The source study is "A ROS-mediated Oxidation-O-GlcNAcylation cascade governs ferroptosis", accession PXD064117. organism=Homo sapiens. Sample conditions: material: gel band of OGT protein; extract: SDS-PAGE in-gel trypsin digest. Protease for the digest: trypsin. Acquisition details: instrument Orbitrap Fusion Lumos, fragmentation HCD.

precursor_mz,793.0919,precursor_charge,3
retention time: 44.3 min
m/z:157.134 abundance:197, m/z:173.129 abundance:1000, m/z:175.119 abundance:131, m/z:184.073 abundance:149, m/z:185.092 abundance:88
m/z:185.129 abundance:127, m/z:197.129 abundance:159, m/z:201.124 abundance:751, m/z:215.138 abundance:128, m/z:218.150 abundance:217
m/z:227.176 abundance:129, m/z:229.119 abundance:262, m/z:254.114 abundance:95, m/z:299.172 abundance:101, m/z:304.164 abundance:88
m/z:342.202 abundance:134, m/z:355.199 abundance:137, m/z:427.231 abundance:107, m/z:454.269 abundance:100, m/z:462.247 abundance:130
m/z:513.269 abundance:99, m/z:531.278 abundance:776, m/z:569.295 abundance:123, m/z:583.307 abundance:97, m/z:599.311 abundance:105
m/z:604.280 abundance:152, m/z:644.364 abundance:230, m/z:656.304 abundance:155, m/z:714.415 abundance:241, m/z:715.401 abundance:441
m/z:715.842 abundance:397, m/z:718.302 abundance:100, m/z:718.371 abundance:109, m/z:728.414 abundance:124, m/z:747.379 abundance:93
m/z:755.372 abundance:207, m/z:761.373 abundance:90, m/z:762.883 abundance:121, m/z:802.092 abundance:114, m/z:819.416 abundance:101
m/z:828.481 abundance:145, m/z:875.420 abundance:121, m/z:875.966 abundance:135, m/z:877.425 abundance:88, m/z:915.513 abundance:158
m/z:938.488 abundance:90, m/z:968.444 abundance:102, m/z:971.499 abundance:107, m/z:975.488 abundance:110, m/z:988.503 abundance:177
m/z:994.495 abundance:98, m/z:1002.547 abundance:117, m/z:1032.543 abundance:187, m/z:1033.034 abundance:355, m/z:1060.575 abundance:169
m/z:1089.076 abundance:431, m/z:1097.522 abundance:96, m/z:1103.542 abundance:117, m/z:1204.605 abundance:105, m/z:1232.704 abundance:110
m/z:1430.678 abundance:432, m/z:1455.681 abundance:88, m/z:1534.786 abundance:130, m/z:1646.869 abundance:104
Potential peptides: none found
Observed mass: 2376.254 Da